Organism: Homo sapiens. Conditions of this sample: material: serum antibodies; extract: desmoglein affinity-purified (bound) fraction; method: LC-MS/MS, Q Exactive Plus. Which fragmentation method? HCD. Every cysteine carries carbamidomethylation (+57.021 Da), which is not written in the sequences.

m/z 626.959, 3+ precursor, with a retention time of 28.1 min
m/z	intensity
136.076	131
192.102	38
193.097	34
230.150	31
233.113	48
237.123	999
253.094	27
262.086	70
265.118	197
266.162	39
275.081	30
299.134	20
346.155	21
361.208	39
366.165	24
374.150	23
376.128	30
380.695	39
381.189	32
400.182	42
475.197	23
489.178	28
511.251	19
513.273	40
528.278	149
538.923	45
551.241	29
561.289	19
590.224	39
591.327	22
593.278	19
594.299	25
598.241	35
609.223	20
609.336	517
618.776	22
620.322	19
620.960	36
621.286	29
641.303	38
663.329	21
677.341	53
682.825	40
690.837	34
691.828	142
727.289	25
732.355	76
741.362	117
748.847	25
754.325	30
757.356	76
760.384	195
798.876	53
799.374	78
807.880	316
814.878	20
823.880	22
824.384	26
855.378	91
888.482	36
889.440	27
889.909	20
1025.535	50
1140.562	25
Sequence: TYTCNVDHKPSNTKVD
P(correct): 99%
Runners-up: none
Chemical formula: C78H123N23O29S
Matched intensity: 69%
Bond coverage: 12 of 15
Order taken from the database: S11-T13, V15-D16
Matched peaks:
237.123,a2+
807.880,y14++
265.118,b2+
760.384,y7+
528.278,PSNTK internal
136.076,Imm-Y
799.374,y14-NH3++
757.356,y13++
262.086,TC internal
677.341,y12++
798.876,y14-H2O++
1025.535,y9+
233.113,y2+
538.923,y14+++
400.182,PSNT internal
513.273,y9++
361.208,y3+
380.695,y7++
266.162,HK internal
888.482,y8+
620.960,parent-H2O+++
381.189,DHK internal
230.150,TK internal
376.128,TCN internal
275.081,CN internal
551.241,b9-H2O++
621.286,parent-NH3+++
489.178,CNVD internal
253.094,DH internal
824.384,b14++ isotope
748.847,y13-NH3++
1140.562,y10+
366.165,b3+
475.197,TCNV internal
374.150,CNV internal
823.880,b14++
663.329,y6+
299.134,PSN internal
814.878,b14-H2O++
620.322,y11++
593.278,y15+++